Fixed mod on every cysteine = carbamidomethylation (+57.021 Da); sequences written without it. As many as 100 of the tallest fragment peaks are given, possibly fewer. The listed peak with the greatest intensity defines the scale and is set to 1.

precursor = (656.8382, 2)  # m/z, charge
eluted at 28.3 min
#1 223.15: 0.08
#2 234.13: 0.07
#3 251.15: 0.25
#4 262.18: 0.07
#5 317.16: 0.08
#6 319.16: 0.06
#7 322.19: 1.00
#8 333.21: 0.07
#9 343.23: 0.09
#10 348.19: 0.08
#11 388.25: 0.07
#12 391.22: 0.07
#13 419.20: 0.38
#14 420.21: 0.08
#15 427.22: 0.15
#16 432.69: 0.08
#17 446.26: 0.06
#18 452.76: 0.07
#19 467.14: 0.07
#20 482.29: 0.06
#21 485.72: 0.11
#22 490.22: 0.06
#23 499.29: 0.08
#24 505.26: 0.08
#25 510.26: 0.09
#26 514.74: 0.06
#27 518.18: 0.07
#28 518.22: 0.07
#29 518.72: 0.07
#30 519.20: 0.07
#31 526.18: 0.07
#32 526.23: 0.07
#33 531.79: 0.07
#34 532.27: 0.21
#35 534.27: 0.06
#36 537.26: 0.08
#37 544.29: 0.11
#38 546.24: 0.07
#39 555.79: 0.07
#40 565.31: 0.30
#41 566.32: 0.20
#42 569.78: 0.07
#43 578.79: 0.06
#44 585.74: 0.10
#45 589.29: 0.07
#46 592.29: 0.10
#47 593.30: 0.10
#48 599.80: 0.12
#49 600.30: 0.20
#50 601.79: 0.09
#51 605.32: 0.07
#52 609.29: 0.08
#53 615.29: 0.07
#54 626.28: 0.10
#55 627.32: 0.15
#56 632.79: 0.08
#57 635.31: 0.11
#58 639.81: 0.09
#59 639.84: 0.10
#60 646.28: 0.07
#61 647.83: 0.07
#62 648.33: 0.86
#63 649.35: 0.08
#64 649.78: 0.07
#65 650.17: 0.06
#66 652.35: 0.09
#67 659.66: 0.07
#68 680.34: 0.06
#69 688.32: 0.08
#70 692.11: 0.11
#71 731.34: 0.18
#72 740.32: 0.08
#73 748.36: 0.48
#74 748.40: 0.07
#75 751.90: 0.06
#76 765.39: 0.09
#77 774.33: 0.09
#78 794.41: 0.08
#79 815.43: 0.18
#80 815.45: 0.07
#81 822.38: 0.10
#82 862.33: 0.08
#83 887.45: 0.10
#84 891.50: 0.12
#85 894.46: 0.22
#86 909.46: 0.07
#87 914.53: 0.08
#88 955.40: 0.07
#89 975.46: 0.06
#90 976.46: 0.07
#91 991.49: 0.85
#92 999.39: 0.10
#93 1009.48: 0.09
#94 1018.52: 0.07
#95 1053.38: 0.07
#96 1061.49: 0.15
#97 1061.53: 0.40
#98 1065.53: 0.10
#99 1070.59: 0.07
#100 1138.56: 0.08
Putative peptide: RFDTIDKDFR
Est. probability: 0.98
Alternative assignments: nothing close
Elemental formula: C58H89N17O18; Share of listed intensity explained: 38%; Bond coverage: 7 of 9; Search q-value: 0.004; Order taken from the database: T4-I5, K7-D8
Assignments: 322.19 [y2], 391.22 [a3], 419.20 [b3], 505.26 [y8^2+], 565.31 [y4], 569.78 [b9^2+], 578.79 [y9^2+], 647.83 [precursor-18^2+], 648.33 [precursor-17^2+], 680.34 [y5], 731.34 [b6-17], 748.36 [b6], 894.46 [y7], 991.49 [b8], 1009.48 [y8], 1138.56 [b9]

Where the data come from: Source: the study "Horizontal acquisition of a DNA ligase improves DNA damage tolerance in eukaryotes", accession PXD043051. Sample species: Adineta vaga. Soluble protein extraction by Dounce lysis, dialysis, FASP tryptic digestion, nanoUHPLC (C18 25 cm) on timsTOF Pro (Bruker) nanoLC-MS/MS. Experimental condition: material: whole animal soluble protein extract. enzyme=trypsin. Spectra were acquired on timsTOF Pro.